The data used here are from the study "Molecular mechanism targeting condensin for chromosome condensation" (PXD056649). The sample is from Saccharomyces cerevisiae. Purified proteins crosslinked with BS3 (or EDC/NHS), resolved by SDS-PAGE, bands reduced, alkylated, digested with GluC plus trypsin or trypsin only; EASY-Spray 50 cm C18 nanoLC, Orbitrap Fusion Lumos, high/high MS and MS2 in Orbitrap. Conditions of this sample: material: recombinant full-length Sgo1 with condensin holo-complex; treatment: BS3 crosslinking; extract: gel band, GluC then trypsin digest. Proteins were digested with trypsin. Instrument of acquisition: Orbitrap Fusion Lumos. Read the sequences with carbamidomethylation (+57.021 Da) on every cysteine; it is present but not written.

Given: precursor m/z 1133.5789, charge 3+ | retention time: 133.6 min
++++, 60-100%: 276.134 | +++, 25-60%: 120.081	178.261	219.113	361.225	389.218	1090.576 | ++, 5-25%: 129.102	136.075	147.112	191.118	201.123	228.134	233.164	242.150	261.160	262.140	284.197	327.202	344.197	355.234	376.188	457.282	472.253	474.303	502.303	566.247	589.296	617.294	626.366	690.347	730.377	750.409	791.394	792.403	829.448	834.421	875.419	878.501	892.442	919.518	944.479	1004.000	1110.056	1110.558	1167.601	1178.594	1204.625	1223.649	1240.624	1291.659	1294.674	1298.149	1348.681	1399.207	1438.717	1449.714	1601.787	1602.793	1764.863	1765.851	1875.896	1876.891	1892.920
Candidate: FAGLLTTTDFINVIQYYFSNPDKFELVDK - firm, 99%
Chemical formula: C161H236N34O47 | Calculated monoisotopic mass: 3397.7122 Da | Precursor mass error: +0.8 ppm | Share of listed intensity explained: 68% | Bonds covered: 17 of 28 | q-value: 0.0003 | Source protein: 5'-AMP-activated protein kinase subunit gamma (SNF4, P12904) | Protein positions: 75-103 | Organism: Saccharomyces cerevisiae | Observed mass: 3397.715 Da
Interpreted peaks: 276.134 = b3, 361.225 = a4, 1090.576 = y9, 219.113 = b2, 389.218 = b4, 120.081 = immonium F, 1602.793 = y13 isotope, 242.150 = int(IQ), 1438.717 = y12, 191.118 = a2, 1110.558 = y18 2+ isotope, 1601.787 = y13, 1291.659 = y11, 878.501 = y7, 262.140 = y2, 750.409 = y6, 1764.863 = y14, 1876.891 = y15-NH3 isotope, 1892.920 = y15, 1204.625 = y10, 129.102 = y1-H2O, 284.197 = int(GLL), 261.160 = int(FI), 1110.056 = y18 2+, 327.202 = int(INV), 355.234 = int(AGLL), 1294.674 = b12, 136.075 = immonium Y, 233.164 = int(FI-CO), 792.403 = y13-H2O 2+, 147.112 = y1, 502.303 = b5, 730.377 = int(PDKFEL), 228.134 = int(IN), 1875.896 = y15-NH3, 617.294 = int(PDKFE), 376.188 = int(DFI)